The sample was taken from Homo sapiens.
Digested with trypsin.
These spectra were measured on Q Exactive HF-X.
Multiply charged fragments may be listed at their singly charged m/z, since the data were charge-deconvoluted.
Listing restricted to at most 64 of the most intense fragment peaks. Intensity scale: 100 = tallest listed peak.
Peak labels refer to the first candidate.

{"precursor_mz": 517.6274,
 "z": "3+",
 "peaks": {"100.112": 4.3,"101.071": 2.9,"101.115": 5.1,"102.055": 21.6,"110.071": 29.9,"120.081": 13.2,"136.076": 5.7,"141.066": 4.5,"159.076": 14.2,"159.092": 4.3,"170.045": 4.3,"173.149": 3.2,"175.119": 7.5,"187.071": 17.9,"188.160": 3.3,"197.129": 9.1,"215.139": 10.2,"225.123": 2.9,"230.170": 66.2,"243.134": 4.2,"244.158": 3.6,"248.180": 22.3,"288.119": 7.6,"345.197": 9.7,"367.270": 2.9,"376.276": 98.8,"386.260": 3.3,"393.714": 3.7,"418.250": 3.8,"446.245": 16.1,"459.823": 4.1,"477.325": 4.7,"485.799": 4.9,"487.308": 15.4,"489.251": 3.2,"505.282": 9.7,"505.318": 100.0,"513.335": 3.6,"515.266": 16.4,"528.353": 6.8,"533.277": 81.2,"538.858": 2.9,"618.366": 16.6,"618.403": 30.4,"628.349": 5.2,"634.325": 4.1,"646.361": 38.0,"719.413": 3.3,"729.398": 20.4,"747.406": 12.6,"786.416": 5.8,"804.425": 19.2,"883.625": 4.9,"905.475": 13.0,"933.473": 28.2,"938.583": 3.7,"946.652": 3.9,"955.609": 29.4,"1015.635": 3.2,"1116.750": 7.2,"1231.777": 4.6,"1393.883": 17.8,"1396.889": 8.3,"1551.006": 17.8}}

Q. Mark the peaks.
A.
376.276  y1+
505.318  y2+
618.403  y3+
345.197  b1+
446.245  b2+
533.277  b3+
646.361  b4+
747.406  b5+
804.425  b6+
933.473  b7+
487.308  y2-H2O+
244.158  y2-H2O++
515.266  b3-H2O+
628.349  b4-H2O+
729.398  b5-H2O+
786.416  b6-H2O+
418.250  a2+
505.282  a3+
618.366  a4+
719.413  a5+
905.475  a7+
141.066  TG-H2O internal
159.076  TG internal
187.071  GE internal
197.129  IT-H2O internal
215.139  IT internal
225.123  EL-H2O internal
243.134  EL internal
288.119  TGE internal
102.055  E immonium
230.170  whole tag

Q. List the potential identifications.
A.
* [+229.1629]-DTSITGELEK[+229.1629], 99%